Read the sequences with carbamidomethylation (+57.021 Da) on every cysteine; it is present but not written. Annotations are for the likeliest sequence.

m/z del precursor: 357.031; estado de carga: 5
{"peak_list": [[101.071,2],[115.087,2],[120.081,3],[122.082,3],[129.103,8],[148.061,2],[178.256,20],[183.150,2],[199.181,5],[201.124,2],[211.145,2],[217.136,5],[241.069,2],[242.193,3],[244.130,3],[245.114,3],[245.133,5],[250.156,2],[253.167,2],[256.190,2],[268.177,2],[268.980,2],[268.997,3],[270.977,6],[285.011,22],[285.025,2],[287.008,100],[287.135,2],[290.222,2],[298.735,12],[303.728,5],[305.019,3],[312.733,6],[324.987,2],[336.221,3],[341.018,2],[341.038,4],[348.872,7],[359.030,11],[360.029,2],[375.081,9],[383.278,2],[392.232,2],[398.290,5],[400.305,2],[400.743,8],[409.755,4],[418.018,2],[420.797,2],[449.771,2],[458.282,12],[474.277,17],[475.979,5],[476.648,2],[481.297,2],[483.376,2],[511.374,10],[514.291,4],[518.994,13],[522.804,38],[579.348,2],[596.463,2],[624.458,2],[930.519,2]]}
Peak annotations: 101.071 imm(Q); 120.081 imm(F); 148.061 y1; 199.181 a2; 287.135 y2-NH3; 303.728 b5-H2O++; 312.733 b5++; 348.872 y8+++; 383.278 int. LIR; 392.232 y6-NH3++; 398.290 int. IRK; 400.743 y6++; 474.277 y7++; 481.297 y11+++; 511.374 int. LIRK; 514.291 y8-NH3++; 518.994 y12+++; 522.804 y8++; 579.348 y9++; 596.463 a5; 624.458 b5; 930.519 y7-NH3
Peptide candidates:
  LLIRKLPFQRLVRE (firm, 98%)
PTMs: none | Molecular formula: C83H145N25O18 | Intensity explained: 33% | Backbone bonds with an ion: 7 of 13 | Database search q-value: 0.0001

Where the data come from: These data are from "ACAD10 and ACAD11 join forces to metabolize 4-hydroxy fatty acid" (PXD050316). Taxonomy: Homo sapiens. HA/SBP-tagged ACAD10 affinity-purified from HepG2 lysate with anti-HA or streptavidin beads; S-Trap digestion with trypsin/LysC; nano-LC reversed-phase C18 gradient; Orbitrap Fusion Lumos DDA with HCD, Orbitrap MS1/MS2; Proteome Discoverer Sequest search. Conditions of this sample: material: cell lysate affinity pull-down; extract: anti-HA pull-down. Fragment spectra were generated by HCD and measured on Orbitrap Fusion Lumos.